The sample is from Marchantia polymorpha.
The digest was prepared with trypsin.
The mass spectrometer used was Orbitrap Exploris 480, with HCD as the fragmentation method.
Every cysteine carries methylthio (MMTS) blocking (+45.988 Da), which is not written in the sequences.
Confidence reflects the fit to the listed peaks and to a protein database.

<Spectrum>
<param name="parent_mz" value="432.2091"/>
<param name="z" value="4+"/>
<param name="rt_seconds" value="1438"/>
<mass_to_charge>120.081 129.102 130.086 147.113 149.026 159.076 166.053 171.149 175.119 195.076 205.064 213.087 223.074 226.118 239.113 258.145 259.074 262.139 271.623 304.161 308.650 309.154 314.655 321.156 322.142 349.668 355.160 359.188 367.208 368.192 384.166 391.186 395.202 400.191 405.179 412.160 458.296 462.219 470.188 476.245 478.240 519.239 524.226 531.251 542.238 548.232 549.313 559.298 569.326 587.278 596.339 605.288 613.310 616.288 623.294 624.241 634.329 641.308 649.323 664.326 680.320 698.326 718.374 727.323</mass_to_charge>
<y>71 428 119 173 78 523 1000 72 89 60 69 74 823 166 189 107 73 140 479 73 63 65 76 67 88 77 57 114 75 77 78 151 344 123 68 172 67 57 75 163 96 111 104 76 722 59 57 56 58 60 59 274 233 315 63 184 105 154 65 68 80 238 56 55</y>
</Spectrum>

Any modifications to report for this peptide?
No, there is none to report.

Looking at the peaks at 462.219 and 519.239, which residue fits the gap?
Taking the difference yields 57.020, in agreement with glycine (G), residue mass 57.021.

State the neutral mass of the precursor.
1724.807 Da, from (m/z − 1.00728) × 4.

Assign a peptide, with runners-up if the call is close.
QYHPDVNKQPGAEDK
Conf.: 99%

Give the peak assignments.
  129.102 y1-H2O
  616.288 y6
  624.241 b5-NH3
  147.113 y1
  412.160 b3-NH3
  391.186 y3
  262.139 y2
  130.086 y1-NH3
  519.239 y5
  649.323 y12++
  308.650 y6++
  462.219 y4
  727.323 y7-NH3